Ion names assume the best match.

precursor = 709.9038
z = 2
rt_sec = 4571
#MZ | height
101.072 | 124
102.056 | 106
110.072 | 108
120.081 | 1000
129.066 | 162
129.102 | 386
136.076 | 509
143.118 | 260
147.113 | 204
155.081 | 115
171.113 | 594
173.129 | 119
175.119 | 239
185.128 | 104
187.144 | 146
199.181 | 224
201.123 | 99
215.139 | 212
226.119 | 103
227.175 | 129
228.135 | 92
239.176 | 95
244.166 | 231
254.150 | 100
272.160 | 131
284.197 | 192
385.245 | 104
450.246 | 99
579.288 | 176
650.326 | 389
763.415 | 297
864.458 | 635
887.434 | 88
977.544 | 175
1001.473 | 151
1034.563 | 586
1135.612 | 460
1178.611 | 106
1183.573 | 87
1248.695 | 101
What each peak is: imm. F (120.081), y7+ (864.458), b2+ (171.113), y9+ (1034.563), y10+ (1135.612), y5+ (650.326), y6+ (763.415), a2+ (143.118), y1+ (175.119), int LT (215.139), b3+ (284.197), y4+ (579.288), y8+ (977.544), int LT-CO (187.144), int LTG (272.160), imm. Q (101.072), imm. E (102.056), int AL (185.128), b4+ (385.245), y11+ (1248.695), int LTG-H2O (254.150), y3+ (450.246)
What it could be: {"VALTGLTLAEQFR": "confident, 99%"}
PTMs: none; Monoisotopic mass: 1417.7929 Da; Explained intensity: 67%; Bonds covered: 10 of 12

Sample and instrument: The protein sample was treated with trypsin for digestion. The peptide ions were fragmented by HCD; the mass spectrometer was Q Exactive HF-X.